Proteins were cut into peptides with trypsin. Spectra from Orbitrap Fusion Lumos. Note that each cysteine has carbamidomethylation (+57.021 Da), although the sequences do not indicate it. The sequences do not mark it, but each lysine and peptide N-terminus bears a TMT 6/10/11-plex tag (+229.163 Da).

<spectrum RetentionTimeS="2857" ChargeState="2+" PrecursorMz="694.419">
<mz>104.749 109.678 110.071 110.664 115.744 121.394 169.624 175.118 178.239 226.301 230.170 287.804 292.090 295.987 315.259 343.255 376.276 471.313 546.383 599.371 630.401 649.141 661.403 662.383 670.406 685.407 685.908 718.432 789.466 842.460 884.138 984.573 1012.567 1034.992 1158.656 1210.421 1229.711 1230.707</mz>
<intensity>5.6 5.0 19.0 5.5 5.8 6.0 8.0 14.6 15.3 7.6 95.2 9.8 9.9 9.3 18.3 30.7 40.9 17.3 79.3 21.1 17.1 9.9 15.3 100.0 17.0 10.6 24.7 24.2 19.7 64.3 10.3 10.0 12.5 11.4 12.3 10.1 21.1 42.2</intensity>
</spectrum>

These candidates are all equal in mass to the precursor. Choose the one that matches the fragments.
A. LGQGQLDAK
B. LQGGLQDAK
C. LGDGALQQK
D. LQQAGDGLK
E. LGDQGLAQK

Which one? D, LQQAGDGLK.

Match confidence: 99%
Annotated peaks: 230.170 is cleaved tag, 315.259 is a1, 343.255 is b1, 376.276 is y1, 471.313 is b2, 546.383 is y3, 599.371 is b3, 661.403 is y4, 670.406 is b4, 685.407 is p-H2O++, 685.908 is p-NH3++, 718.432 is y5, 789.466 is y6, 842.460 is b6, 984.573 is a8, 1012.567 is b8